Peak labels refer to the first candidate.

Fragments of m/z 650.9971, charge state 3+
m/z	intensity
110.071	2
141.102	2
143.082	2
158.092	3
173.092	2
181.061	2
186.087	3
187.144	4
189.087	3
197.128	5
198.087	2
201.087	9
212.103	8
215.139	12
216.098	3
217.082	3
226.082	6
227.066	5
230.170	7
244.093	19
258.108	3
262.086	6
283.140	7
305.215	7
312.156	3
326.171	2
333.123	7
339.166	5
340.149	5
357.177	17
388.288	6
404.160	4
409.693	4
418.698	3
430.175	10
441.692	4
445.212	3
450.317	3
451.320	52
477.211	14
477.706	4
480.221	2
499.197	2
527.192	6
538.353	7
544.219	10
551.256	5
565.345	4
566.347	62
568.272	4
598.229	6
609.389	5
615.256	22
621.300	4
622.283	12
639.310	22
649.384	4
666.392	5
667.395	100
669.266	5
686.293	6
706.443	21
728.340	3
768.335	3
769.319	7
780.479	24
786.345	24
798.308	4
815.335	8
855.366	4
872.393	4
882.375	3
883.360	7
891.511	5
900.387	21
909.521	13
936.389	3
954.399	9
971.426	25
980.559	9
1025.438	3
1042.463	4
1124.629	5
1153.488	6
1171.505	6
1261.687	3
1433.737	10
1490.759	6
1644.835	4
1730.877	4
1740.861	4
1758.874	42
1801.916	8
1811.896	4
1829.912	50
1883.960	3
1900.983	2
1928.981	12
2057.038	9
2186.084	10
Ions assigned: 143.08: int AA | 158.09: int NA-CO | 173.09: int AE-CO | 186.09: int NA | 187.14: int IT-CO | 189.09: int TD-CO | 197.13: int IT-H2O | 201.09: int AE | 212.10: int PN | 215.14: int IT | 216.10: a2 | 217.08: int TD | 226.08: b2-H2O | 227.07: b2-NH3 | 244.09: b2 | 262.09: int M[Oxidation]N | 283.14: int PNA | 305.22: tag ion | 326.17: int DLP | 333.12: int NAM[Oxidation] | 339.17: b3-H2O | 340.15: b3-NH3 | 357.18: b3 | 404.16: int AM[Oxidation]NA | 430.18: int PNAM[Oxidation] | 451.32: y1 | 544.22: int PNAM[Oxidation]N | 566.35: y2 | 568.27: b5 | 615.26: int PNAM[Oxidation]NA | 621.30: b6-H2O | 622.28: b6-NH3 | 639.31: b6 | 649.38: y3-H2O | 667.40: y3 | 768.34: b7-H2O | 769.32: b7-NH3 | 780.48: y4 | 786.35: b7 | 872.39: a8 | 882.38: b8-H2O | 883.36: b8-NH3 | 891.51: y5-H2O | 900.39: b8 | 909.52: y5 | 954.40: b9-NH3 | 971.43: b9 | 980.56: y6 | 1025.44: b10-NH3 | 1042.46: b10 | 1153.49: b11-H2O | 1171.51: b11
Top candidate: QDLPNAM[Oxidation]NAAEITDK[TMTpro] (prob. 99%)
Mods: oxidation on M7 and a TMTpro tag on K15
Formula: C75[13C]7H136N20[15N]2O30S
Calculated mass: 1949.9689 Da
Matched intensity: 65%
Cleavages seen: 12 of 14

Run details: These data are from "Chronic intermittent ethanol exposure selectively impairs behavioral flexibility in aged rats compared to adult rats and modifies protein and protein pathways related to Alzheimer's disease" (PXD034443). The specimen is from Rattus norvegicus. Sample conditions: material: hippocampus; time: young adult (8 weeks old at start); tmt mix: ethanol gavage and water gavage rats; fraction: 5. Enzymatic digestion was performed using trypsin. What were the spectra measured on? Q Exactive HF.